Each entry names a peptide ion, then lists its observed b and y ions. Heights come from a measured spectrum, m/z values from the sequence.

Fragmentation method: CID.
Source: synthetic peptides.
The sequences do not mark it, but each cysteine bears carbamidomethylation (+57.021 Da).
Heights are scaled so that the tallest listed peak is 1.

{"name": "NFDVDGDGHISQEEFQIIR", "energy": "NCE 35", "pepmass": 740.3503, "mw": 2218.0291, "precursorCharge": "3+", "Mz": [1571.78,1543.63,1456.75,1414.59,1285.54,1262.67,1157.49,1149.59,1070.45,1062.56,1053.00,1022.97,979.47,966.42,957.37,934.50,921.95,909.88,872.42,845.85,820.31,814.90,805.46,772.32,763.29,728.88,707.80,700.37,676.41,648.26,643.28,631.84,591.24,579.25,575.30,535.73,531.78,529.35,476.21,403.23,401.29,377.15,288.20,262.12], "rel_int": [0.01,0.01,0.01,0.01,0.01,0.01,0.01,0.03,0.01,0.01,0.03,0.03,1.00,0.06,0.02,0.04,0.29,0.04,0.50,0.01,0.01,0.12,0.04,0.06,0.03,0.09,0.03,0.01,0.08,0.01,0.02,0.02,0.04,0.01,0.02,0.01,0.01,0.06,0.07,0.01,0.03,0.09,0.02,0.10], "annotation": ["y13","b14","y12","b13","b12","y10","b11","y9","b10","y8","y18(2+)","b18(2+)","y17(2+)","b17(2+)","b9","y7","y16(2+)","b16(2+)","y15(2+)","b15(2+)","b8","y14(2+)","y6","b14(2+)","b7","y12(2+)","b13(2+)","y11(2+)","y5","b6","b12(2+)","y10(2+)","b5","b11(2+)","y9(2+)","b10(2+)","y8(2+)","y4","b4","y6(2+)","y3","b3","y2","b2"]}

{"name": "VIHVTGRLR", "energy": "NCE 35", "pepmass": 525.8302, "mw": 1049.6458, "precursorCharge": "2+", "Mz": [951.58,876.54,838.50,763.46,701.44,607.36,602.37,550.33,501.33,476.30,449.29,444.30,419.75,382.23,351.22,350.22,304.18,288.20,251.17,225.15,213.16,175.12], "rel_int": [0.01,0.26,0.08,0.11,0.33,0.03,0.34,0.05,0.15,0.18,0.16,0.07,1.00,0.05,0.10,0.47,0.02,0.07,0.03,0.01,0.03,0.15], "annotation": ["y8","b8","y7","b7","y6","b6","y5","b5","y4","y8(2+)","b4","y3","y7(2+)","b7(2+)","y6(2+)","b3","b6(2+)","y2","y4(2+)","b4(2+)","b2","y1"]}

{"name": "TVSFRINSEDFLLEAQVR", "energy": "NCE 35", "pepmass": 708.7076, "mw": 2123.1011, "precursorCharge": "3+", "Mz": [1836.96,1651.83,1522.79,1409.71,1306.66,1296.62,1219.63,1149.55,1090.59,1034.53,1012.03,975.56,975.50,962.50,925.97,918.98,905.48,861.94,845.45,828.49,826.42,818.45,767.40,761.90,715.41,653.84,648.81,610.32,602.33,591.32,575.28,517.77,488.28,473.28,453.25,435.22,414.75,409.73,402.25,358.21,296.17,288.16,274.19,237.15,201.12], "rel_int": [0.01,0.01,0.01,0.07,0.01,0.06,0.01,0.06,0.05,0.04,0.03,0.59,0.59,1.00,0.51,0.05,0.08,0.45,0.11,0.21,0.71,0.17,0.06,0.73,0.67,0.06,0.38,0.05,0.94,0.10,0.11,0.02,0.05,0.59,0.02,0.02,0.04,0.03,0.29,0.09,0.01,0.01,0.12,0.01,0.01], "annotation": ["y15","b14","b13","b12","y11","b11","y10","b10","y9","b9","y17(2+)","y8","b17(2+)","y16(2+)","b16(2+)","y15(2+)","b8","b15(2+)","y14(2+)","y7","b14(2+)","b7","y13(2+)","b13(2+)","y6","y11(2+)","b11(2+)","y10(2+)","y5","b5","b10(2+)","b9(2+)","y8(2+)","y4","b8(2+)","b4","y7(2+)","b7(2+)","y3","y6(2+)","b5(2+)","b3","y2","y4(2+)","b2"]}

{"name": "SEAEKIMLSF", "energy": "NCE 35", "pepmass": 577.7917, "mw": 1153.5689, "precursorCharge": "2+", "Mz": [989.50,938.50,902.47,867.46,789.38,738.42,658.34,610.33,545.26,534.28,497.24,495.25,469.75,451.74,434.24,417.16,395.19,366.20,288.12,273.13,253.12,217.08,166.09], "rel_int": [0.43,0.49,0.67,0.13,0.33,0.12,0.17,0.07,0.08,0.07,0.13,1.00,0.04,0.02,0.02,0.11,0.41,0.20,0.04,0.01,0.48,0.23,0.11], "annotation": ["b9","y8","b8","y7","b7","y6","b6","y5","b5","y9(2+)","y4","b9(2+)","y8(2+)","b8(2+)","y7(2+)","b4","b7(2+)","y3","b3","b5(2+)","y2","b2","y1"]}